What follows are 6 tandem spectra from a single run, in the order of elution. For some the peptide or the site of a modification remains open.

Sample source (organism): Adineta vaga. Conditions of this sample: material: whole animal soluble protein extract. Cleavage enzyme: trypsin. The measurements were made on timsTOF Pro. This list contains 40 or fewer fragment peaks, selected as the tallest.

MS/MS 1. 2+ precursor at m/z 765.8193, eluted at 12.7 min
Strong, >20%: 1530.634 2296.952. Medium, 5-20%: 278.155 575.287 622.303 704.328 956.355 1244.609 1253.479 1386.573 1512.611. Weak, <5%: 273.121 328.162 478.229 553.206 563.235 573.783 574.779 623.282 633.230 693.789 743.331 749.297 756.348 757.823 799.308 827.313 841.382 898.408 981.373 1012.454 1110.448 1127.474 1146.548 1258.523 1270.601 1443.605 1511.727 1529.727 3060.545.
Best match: SGGAMDNGHEPAEMK (prob. 99%)
Measured neutral mass: 1529.624 Da | Residues whose order the peaks leave open: G3-A4, A12-E13, M14-K15
Identified fragments: {"273.121": "b4", "278.155": "y2", "478.229": "y4", "575.287": "y5", "633.230": "b7", "693.789": "y13 2+", "704.328": "y6", "827.313": "b9", "841.382": "y7", "898.408": "y8", "956.355": "b10", "1012.454": "y9", "1110.448": "y10-NH3", "1127.474": "y10", "1253.479": "b13", "1258.523": "y11", "1386.573": "y13", "1443.605": "y14", "1530.634": "prec"}

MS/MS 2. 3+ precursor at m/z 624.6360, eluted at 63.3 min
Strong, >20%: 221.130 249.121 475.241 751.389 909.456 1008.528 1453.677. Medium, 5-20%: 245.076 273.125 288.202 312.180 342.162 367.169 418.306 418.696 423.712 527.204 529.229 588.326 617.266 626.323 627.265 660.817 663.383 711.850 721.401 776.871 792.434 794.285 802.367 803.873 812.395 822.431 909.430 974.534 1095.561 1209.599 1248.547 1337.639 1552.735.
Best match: TFAVDENSVSAYLYHR (prob. 99%)
Measured neutral mass: 1870.886 Da | Residues whose order the peaks leave open: T1-F2, D5-E6, H15-R16
Identified fragments: {"221.130": "a2", "245.076": "DE internal", "249.121": "b2", "312.180": "y2", "475.241": "y3", "588.326": "y4", "660.817": "y11-H2O 2+", "751.389": "y5", "776.871": "y13 2+", "803.873": "y14-NH3 2+", "812.395": "y14 2+", "822.431": "y6", "909.456": "y7", "1008.528": "y8", "1095.561": "y9", "1209.599": "y10", "1453.677": "y12", "1552.735": "y13"}

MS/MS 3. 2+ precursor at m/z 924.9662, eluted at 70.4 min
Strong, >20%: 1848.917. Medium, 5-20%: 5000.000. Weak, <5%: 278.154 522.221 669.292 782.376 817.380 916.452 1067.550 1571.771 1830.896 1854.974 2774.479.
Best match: NRPIEESLQLFEDMK (prob. 90%)
Measured neutral mass: 1847.918 Da | Residues whose order the peaks leave open: N1-Q9, E12-D13, M14-K15
Identified fragments: {"278.154": "y2", "522.221": "y4", "669.292": "y5", "782.376": "y6", "916.452": "prec-NH3 2+", "1067.550": "b9", "1571.771": "b13", "1848.917": "prec"}

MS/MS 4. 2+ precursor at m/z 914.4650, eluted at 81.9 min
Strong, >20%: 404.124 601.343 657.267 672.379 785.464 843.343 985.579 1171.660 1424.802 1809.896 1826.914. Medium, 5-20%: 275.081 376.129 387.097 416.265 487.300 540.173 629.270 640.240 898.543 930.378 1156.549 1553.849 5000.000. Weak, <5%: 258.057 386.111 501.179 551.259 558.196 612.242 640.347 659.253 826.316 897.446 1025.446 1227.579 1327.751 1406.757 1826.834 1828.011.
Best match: C(cam)NEPGVWSLLANAQIR (prob. 50%); alternatively C(cam)NEPGVWSILANAQIR (prob. 50%)
Measured neutral mass: 1826.915 Da
Identified fragments for the leading candidate: {"258.057": "b2-NH3", "275.081": "b2", "376.129": "a3", "386.111": "b3-H2O", "387.097": "b3-NH3", "404.124": "b3", "416.265": "y3", "487.300": "y4", "501.179": "b4", "558.196": "b5", "601.343": "y5", "629.270": "a6", "640.240": "b6-NH3", "640.347": "PGVWSL internal", "657.267": "b6", "672.379": "y6", "785.464": "y7", "826.316": "b7-NH3", "843.343": "b7", "898.543": "y8", "930.378": "b8", "985.579": "y9", "1025.446": "b9-H2O", "1156.549": "b10", "1171.660": "y10", "1227.579": "b11", "1327.751": "y12", "1424.802": "y13", "1553.849": "y14"}

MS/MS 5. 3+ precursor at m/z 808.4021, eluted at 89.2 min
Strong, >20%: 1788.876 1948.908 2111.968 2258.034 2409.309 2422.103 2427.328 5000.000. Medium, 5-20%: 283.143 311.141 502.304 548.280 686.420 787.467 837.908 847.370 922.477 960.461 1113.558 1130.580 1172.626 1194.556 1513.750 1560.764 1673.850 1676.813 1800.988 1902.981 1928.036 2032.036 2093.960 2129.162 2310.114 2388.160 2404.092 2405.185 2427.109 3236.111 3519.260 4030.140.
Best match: ENTHFAFISFVNDNTALDVLR (prob. 90%)
Measured neutral mass: 2422.184 Da | Residues whose order the peaks leave open: E1-F7, S9-F10, N12-N14, A16-L17, D18-R21
Identified fragments: {"502.304": "y4", "686.420": "y6", "787.467": "y7", "847.370": "b7", "960.461": "b8", "1113.558": "y10-NH3", "1130.580": "y10", "1194.556": "b10"}

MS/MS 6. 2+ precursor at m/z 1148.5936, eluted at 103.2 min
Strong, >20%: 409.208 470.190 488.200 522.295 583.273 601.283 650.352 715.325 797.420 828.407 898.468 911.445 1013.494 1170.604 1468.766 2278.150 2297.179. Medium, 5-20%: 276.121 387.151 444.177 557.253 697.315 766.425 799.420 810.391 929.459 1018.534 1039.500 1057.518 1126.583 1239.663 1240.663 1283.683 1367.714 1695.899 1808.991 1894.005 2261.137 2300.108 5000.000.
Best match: (ac)-SEQTINITQLLDTFQLFDK (prob. 99%)
Measured neutral mass: 2295.173 Da | Residues whose order the peaks leave open: S1-Q3, F17-K19
Identified fragments: {"387.151": "b3", "409.208": "y3", "470.190": "b4-H2O", "488.200": "b4", "522.295": "y4", "583.273": "b5-H2O", "601.283": "b5", "650.352": "y5", "697.315": "b6-H2O", "715.325": "b6", "797.420": "y6", "810.391": "b7-H2O", "828.407": "b7", "898.468": "y7", "911.445": "b8-H2O", "929.459": "b8", "1013.494": "y8", "1039.500": "b9-H2O", "1057.518": "b9", "1126.583": "y9", "1170.604": "b10", "1239.663": "y10", "1240.663": "y10 M+1", "1283.683": "b11", "1367.714": "y11", "1468.766": "y12", "1695.899": "y14", "1808.991": "y15"}